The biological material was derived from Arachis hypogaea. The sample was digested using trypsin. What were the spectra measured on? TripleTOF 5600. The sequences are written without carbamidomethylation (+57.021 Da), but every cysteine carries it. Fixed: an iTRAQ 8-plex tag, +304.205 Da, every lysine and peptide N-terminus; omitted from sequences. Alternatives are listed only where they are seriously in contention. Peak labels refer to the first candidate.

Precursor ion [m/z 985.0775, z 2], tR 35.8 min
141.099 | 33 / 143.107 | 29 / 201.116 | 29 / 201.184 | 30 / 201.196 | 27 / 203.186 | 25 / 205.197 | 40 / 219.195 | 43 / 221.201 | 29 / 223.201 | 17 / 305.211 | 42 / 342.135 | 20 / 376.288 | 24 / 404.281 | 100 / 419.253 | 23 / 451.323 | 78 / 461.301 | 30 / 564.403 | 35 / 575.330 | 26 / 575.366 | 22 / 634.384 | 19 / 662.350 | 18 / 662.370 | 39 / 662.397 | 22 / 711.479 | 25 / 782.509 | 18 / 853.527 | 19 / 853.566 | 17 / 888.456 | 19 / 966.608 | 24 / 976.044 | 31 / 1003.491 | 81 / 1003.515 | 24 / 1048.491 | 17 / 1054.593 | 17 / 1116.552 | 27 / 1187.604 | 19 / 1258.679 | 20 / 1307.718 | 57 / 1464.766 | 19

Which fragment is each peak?
451.323 is y1 +K | 564.403 is y2 +L | 711.479 is y3 +F | 782.509 is y4 +A | 404.281 is b1 +V | 461.301 is b2 +G | 662.370 is b4 +NS | 888.456 is b6 +PE | 1003.491 is b7 +D | 1187.604 is b9 +IA | 1258.679 is b10 +A | 376.288 is a1 | 634.384 is a4 | 976.044 is p-H2O 2+ | 305.211 is tag ion

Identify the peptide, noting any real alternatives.
VGNSPEDIAAFLK (firm)

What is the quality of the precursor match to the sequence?
Against the calculated m/z of 985.0644, the error is +13.3 ppm.

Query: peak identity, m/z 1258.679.
m/z 1258.679 is due to b10, that is, the first 10 residues (VGNSPEDIAA), charge 1+.

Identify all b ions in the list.
b1, b2, b4, b6, b7, b9 and b10.